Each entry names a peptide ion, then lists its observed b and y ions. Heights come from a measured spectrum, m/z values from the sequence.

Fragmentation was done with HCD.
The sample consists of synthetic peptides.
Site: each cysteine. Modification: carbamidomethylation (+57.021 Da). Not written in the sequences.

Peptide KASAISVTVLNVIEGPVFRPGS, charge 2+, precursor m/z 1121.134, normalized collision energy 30
200.139 15 b2
358.208 20 b4
471.293 69 b5
558.325 29 b6
563.294 20 y5
657.393 76 b7
758.441 41 b8
759.415 37 y7
816.436 100 y8
857.509 57 b9
945.479 53 y9
970.593 52 b10
991.575 30 b19++
1058.563 66 y10
1157.631 33 y11
1271.674 65 y12
1384.758 67 y13
1483.827 23 y14
1584.874 15 y15

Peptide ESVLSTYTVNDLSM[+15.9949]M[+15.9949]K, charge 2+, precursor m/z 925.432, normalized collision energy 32
147.113 9 y1
217.082 45 b2
294.148 16 y2
316.150 100 b3
429.234 17 b4
441.184 22 y3
485.223 4 y8++
516.266 8 b5
528.216 54 y4
641.300 26 y5
756.327 20 y6
870.370 57 y7
969.438 30 y8
1070.486 60 y9
1233.549 41 y10
1334.597 30 y11
1421.629 49 y12
1534.713 14 y13

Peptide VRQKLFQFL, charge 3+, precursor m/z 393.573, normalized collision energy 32
132.102 100 y1
256.177 19 b2
279.170 14 y2
313.211 17 b5++
384.235 36 b3
386.745 24 b6++
450.774 11 b7++
512.330 27 b4
625.414 22 b5
772.483 25 b6

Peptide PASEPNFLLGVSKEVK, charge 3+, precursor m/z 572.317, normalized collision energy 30
147.113 19 y1
169.097 22 b2
246.181 19 y2
256.129 8 b3
295.679 2 y5++
345.213 3 y6++
373.724 13 y7++
375.224 5 y3
385.172 20 b4
430.266 24 y8++
482.225 3 b5
486.808 6 y9++
503.319 4 y4
560.342 3 y10++
590.351 23 y5
596.267 54 b6
617.364 2 y11++
665.890 41 y12++
689.419 10 y6
730.411 8 y13++
735.385 9 b14++
743.336 62 b7
746.441 100 y7
773.927 23 y14++
809.446 20 y15++
856.420 21 b8
859.525 66 y8
969.504 2 b9
972.609 11 y9
1026.526 2 b10
1119.677 2 y10
1330.773 3 y12

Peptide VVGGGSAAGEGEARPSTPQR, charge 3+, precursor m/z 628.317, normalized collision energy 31
175.119 1 y1
199.144 11 b2
256.166 1 b3
313.187 1 b4
456.754 1 y8++
457.241 1 b6
528.278 1 b7
549.786 3 y10++
614.307 1 y11++
642.818 8 y12++
678.337 10 y13++
685.363 1 y6
713.855 5 y14++
757.371 5 y15++
785.882 5 y16++
814.393 8 y17++
842.904 100 y18++
892.438 5 y19++

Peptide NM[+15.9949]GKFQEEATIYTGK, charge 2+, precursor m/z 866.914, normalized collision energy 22
204.134 32 y2
262.086 48 b2
305.182 38 y3
447.202 25 b4
468.245 100 y4
581.329 24 y5
594.270 19 b5
682.377 24 y6
722.329 18 b6
736.375 53 y13++
809.893 39 y14++
882.457 27 y8
1011.499 20 y9
1051.451 23 b9
1139.558 28 y10
1265.583 33 b11
1286.626 74 y11
1471.743 39 y13
1529.694 20 b13